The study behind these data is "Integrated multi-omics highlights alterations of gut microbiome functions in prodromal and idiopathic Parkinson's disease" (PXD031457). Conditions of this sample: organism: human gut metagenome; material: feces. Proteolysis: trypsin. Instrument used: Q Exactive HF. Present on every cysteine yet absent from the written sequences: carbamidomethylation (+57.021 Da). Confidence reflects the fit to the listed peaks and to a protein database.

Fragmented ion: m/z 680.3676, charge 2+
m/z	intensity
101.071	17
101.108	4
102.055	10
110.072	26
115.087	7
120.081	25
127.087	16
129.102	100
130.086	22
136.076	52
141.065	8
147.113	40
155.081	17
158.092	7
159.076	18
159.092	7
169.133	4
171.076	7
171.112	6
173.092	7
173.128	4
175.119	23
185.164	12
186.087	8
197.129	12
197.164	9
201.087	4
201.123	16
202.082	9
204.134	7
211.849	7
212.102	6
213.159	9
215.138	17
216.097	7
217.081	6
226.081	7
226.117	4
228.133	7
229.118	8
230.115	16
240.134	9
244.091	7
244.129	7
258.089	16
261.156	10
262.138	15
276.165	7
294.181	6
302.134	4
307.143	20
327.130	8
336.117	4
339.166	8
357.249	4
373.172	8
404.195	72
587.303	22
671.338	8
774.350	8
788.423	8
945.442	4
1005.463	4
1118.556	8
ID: KLIDANSTIPCK, probability 80%
Neutral mass: 1358.721 Da
Peaks accounted for:
101.071	17	unknown
101.108	4	a_1
102.055	10	unknown
110.072	26	unknown
115.087	7	unknown
120.081	25	unknown
127.087	16	unknown
129.102	100	y_1-H2O
130.086	22	y_1-NH3
136.076	52	unknown
141.065	8	unknown
147.113	40	y_1
155.081	17	unknown
158.092	7	unknown
159.076	18	unknown
159.092	7	unknown
169.133	4	unknown
171.076	7	unknown
171.112	6	unknown
173.092	7	unknown
173.128	4	unknown
175.119	23	unknown
185.164	12	unknown
186.087	8	unknown
197.129	12	unknown
197.164	9	unknown
201.087	4	unknown
201.123	16	unknown
202.082	9	unknown
204.134	7	unknown
211.849	7	unknown
212.102	6	unknown
213.159	9	unknown
215.138	17	unknown
216.097	7	unknown
217.081	6	unknown
226.081	7	unknown
226.117	4	unknown
228.133	7	unknown
229.118	8	unknown
230.115	16	unknown
240.134	9	unknown
244.091	7	unknown
244.129	7	unknown
258.089	16	unknown
261.156	10	unknown
262.138	15	unknown
276.165	7	unknown
294.181	6	unknown
302.134	4	unknown
307.143	20	y_2
327.130	8	unknown
336.117	4	unknown
339.166	8	unknown
357.249	4	unknown
373.172	8	unknown
404.195	72	y_3
587.303	22	unknown
671.338	8	unknown
774.350	8	unknown
788.423	8	unknown
945.442	4	unknown
1005.463	4	y_9
1118.556	8	y_10